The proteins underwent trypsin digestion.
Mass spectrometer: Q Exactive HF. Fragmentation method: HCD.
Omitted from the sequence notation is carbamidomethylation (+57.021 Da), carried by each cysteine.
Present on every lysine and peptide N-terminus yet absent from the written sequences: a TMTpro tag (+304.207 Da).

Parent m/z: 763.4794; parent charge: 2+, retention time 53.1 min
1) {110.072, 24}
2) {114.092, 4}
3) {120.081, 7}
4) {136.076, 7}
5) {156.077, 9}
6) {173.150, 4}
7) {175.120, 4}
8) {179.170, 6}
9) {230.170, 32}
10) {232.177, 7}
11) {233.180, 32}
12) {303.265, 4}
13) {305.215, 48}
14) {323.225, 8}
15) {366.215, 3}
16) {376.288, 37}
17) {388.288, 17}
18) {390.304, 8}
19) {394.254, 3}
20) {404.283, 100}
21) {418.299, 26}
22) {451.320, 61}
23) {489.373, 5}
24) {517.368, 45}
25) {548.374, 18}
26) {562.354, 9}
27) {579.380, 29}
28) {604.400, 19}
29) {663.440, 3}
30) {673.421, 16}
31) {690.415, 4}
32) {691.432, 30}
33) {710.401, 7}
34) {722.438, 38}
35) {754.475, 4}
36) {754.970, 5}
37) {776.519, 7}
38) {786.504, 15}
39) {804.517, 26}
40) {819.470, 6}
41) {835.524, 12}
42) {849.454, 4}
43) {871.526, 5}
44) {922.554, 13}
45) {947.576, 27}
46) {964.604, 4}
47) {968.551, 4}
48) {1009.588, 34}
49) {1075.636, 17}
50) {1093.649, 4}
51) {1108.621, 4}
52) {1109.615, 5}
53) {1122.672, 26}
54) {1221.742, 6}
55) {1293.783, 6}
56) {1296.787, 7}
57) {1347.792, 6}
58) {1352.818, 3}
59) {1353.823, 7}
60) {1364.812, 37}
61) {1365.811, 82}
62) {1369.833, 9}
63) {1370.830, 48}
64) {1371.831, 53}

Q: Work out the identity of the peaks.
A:
404.283  b(1)
451.320  y(1)
305.215  cleaved tag
517.368  b(2)
722.438  y(3)
376.288  a(1)
1009.588  y(6)
691.432  b(4)
579.380  y(2)
947.576  b(6)
1122.672  y(7)
804.517  b(5)
604.400  b(3)
1075.636  b(7)
673.421  b(4)-H2O
786.504  b(5)-H2O
922.554  y(5)
835.524  y(4)
562.354  y(2)-NH3
776.519  a(5)
489.373  a(2)
754.970  p-NH3²⁺
754.475  p-H2O²⁺
663.440  a(4)

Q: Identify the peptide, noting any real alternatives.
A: VISSIE[Methyl]QK
Confidence: 85%
Close rivals: nothing close